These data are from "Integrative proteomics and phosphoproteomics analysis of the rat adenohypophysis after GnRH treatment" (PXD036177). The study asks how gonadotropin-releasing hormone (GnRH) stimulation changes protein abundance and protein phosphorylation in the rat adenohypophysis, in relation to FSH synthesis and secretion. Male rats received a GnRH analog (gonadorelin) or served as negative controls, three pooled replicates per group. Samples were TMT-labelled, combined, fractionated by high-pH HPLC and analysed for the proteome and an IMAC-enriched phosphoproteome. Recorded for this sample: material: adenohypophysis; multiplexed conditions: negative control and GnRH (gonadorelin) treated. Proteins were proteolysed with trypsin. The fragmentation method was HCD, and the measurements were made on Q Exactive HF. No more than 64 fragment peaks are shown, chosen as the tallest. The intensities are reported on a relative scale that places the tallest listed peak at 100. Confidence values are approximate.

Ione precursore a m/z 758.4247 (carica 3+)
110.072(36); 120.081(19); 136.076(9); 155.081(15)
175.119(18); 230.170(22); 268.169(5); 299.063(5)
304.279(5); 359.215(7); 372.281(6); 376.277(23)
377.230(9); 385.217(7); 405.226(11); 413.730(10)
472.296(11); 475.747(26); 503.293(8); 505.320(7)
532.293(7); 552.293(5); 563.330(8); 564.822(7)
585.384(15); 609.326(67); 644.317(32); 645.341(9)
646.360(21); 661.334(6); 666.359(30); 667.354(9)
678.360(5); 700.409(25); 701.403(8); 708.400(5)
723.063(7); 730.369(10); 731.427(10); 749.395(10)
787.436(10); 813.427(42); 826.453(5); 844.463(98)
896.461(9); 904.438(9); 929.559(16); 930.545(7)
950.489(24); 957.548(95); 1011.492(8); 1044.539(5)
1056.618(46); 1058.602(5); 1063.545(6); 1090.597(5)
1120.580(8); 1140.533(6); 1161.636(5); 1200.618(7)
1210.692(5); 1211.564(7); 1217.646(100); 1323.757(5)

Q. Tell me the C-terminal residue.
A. Arginine, written R.

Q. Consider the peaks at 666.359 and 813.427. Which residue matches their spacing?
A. The spacing of 147.068 matches phenylalanine (F), whose residue mass is 147.068.

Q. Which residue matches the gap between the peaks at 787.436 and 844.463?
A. A gap of 57.027 fits glycine (G), residue mass 57.021.

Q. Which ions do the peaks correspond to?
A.
- y1 +R, 175.119
- y4 +TLN, 503.293
- y5 +Y, 666.359
- y6 +F, 813.427
- y7 +H, 950.489
- y7++, 475.747
- y8++ +L, 532.293
- y9 +G, 1120.580
- y10 +P, 1217.646
- y10++, 609.326
- b1 +(+229.16)-E, 359.215
- b2 +L, 472.296
- b3 +L, 585.384
- b4 +D, 700.409
- b5 +S, 787.436
- b6 +G, 844.463
- b7 +L, 957.548
- b8 +V, 1056.618
- b10 +PG, 1210.692
- y3-NH3, 385.217
- y9-NH3++, 552.293
- y10-NH3, 1200.618
- b6-H2O, 826.453
- a7, 929.559
- internal-PG, 155.081
- internal-PGLH, 405.226
- immonium H, 110.072
- immonium F, 120.081
- immonium Y, 136.076
- intact tag, 230.170

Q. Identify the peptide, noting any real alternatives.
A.
#1 (+229.16)-ELLDSGLVPGLHFYTLNR: very high, 99%
Another precursor seems to contribute: (+229.16)-GQNDLM(+15.99)GTAEDFADQFLR (3+), giving y4 563.330, y5 678.360, y6 749.395, y7 896.461, b6 904.438, y8 1011.492, y9 1140.533, y10 1211.564